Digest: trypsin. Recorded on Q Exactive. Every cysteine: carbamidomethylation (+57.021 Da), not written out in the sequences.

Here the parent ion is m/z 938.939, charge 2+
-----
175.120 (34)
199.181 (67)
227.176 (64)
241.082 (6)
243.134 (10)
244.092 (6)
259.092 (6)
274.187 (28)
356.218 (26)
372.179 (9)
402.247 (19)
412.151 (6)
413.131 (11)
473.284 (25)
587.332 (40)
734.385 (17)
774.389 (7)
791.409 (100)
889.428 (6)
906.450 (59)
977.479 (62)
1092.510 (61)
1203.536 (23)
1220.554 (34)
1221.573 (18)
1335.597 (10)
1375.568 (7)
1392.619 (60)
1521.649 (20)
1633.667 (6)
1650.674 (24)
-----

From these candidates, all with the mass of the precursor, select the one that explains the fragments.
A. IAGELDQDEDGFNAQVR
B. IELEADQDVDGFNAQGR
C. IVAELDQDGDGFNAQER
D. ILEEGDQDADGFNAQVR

D. The matched b and y ions number 8 for A, 5 for B, 1 for C and 17 for D.

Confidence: almost certain
Fragment matches: 175.120: y1 | 199.181: a2 | 227.176: b2 | 241.082: internal-EE-H2O | 243.134: internal-LE | 244.092: internal-DQ | 259.092: internal-EE | 274.187: y2 | 356.218: b3 | 372.179: internal-LEE | 402.247: y3 | 473.284: y4 | 587.332: y5 | 734.385: y6 | 774.389: y7-NH3 | 791.409: y7 | 889.428: y8-NH3 | 906.450: y8 | 977.479: y9 | 1092.510: y10 | 1203.536: y11-NH3 | 1220.554: y11 | 1335.597: y12 | 1375.568: y13-NH3 | 1392.619: y13 | 1521.649: y14 | 1633.667: y15-NH3 | 1650.674: y15